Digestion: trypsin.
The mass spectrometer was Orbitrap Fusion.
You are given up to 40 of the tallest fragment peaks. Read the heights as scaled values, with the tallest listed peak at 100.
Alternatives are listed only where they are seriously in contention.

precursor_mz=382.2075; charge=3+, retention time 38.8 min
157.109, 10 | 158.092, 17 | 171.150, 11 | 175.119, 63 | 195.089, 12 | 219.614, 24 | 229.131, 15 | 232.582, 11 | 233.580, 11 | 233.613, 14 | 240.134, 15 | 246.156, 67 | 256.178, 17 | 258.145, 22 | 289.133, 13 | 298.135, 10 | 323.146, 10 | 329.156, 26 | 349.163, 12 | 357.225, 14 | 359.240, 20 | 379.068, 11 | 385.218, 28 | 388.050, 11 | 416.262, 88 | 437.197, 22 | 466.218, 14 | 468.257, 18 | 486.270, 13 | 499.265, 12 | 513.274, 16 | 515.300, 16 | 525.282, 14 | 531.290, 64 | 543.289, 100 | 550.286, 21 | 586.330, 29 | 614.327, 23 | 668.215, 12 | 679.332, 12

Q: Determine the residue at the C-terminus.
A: Arginine, written R.

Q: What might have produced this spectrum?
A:
- RVETGADGLAR	0.99

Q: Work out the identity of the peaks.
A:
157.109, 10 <y1-H2O> | 158.092, 17 <y1-NH3> | 171.150, 11 <?> | 175.119, 63 <y1> | 195.089, 12 <?> | 219.614, 24 <?> | 229.131, 15 <y2-NH3> | 232.582, 11 <?> | 233.580, 11 <?> | 233.613, 14 <?> | 240.134, 15 <?> | 246.156, 67 <y2> | 256.178, 17 <b2> | 258.145, 22 <?> | 289.133, 13 <?> | 298.135, 10 <?> | 323.146, 10 <?> | 329.156, 26 <?> | 349.163, 12 <?> | 357.225, 14 <a3> | 359.240, 20 <y3> | 379.068, 11 <?> | 385.218, 28 <b3> | 388.050, 11 <?> | 416.262, 88 <y4> | 437.197, 22 <?> | 466.218, 14 <?> | 468.257, 18 <b4-H2O> | 486.270, 13 <b4> | 499.265, 12 <?> | 513.274, 16 <y5-H2O> | 515.300, 16 <?> | 525.282, 14 <b5-H2O> | 531.290, 64 <y5> | 543.289, 100 <b5> | 550.286, 21 <?> | 586.330, 29 <a6> | 614.327, 23 <b6> | 668.215, 12 <?> | 679.332, 12 <?>

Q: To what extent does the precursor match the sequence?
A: The expected m/z is 382.2072, making the error +0.9 ppm.